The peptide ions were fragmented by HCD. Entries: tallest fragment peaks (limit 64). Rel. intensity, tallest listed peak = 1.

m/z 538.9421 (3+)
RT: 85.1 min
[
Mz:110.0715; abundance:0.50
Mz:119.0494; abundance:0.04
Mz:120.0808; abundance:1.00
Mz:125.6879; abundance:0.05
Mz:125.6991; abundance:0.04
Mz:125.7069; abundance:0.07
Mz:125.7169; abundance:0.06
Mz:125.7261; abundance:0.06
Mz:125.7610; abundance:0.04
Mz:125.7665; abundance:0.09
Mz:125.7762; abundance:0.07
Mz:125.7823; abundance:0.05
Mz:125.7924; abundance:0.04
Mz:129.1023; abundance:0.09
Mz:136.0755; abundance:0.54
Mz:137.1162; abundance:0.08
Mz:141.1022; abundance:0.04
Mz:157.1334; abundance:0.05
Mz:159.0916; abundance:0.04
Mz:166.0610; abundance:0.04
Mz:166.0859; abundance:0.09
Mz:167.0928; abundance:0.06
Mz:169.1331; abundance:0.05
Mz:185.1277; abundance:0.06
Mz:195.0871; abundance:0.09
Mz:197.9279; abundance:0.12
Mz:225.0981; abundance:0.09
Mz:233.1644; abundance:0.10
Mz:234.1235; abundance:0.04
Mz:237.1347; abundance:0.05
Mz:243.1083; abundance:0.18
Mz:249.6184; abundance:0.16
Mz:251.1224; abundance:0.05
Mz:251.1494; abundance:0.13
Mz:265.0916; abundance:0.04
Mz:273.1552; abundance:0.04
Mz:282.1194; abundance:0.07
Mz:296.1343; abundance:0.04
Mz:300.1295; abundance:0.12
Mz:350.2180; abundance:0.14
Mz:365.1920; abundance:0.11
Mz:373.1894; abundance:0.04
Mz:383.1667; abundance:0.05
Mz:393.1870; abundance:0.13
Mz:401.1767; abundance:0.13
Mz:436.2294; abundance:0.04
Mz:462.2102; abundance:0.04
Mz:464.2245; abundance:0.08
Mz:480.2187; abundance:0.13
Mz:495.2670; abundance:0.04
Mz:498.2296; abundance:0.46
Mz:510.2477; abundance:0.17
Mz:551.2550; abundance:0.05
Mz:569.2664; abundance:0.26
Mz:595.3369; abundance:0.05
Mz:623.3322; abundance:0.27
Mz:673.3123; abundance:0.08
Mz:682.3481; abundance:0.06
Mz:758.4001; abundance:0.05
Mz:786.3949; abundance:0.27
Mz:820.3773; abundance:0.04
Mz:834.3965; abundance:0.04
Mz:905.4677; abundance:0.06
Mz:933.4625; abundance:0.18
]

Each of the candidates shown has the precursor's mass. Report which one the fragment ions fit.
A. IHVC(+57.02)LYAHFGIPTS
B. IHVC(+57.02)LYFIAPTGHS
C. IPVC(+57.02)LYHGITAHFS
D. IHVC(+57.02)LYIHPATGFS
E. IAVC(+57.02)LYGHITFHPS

B
b and y ions matched in the spectrum: 5 for A, 13 for B, 0 for C, 5 for D and 1 for E.

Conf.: 0.99
Ion assignments:
* 243.1083 = y2 +HS
* 300.1295 = y3 +G
* 401.1767 = y4 +T
* 498.2296 = y5 +P
* 249.6184 = y5^2+
* 569.2664 = y6 +A
* 682.3481 = y7 +I
* 251.1494 = b2 +IH
* 350.2180 = b3 +V
* 510.2477 = b4 +C(+57.02)
* 623.3322 = b5 +L
* 786.3949 = b6 +Y
* 933.4625 = b7 +F
* 225.0981 = y2-18
* 282.1194 = y3-18
* 383.1667 = y4-18
* 480.2187 = y5-18
* 551.2550 = y6-18
* 595.3369 = a5
* 758.4001 = a6
* 905.4677 = a7
* 157.1334 = int. IA-28
* 167.0928 = int. GH-28
* 185.1277 = int. IA
* 195.0871 = int. GH
* 237.1347 = int. HV
* 296.1343 = int. TGH
* 373.1894 = int. VC(+57.02)L
* 393.1870 = int. PTGH
* 110.0715 = Imm-H
* 120.0808 = Imm-F
* 136.0755 = Imm-Y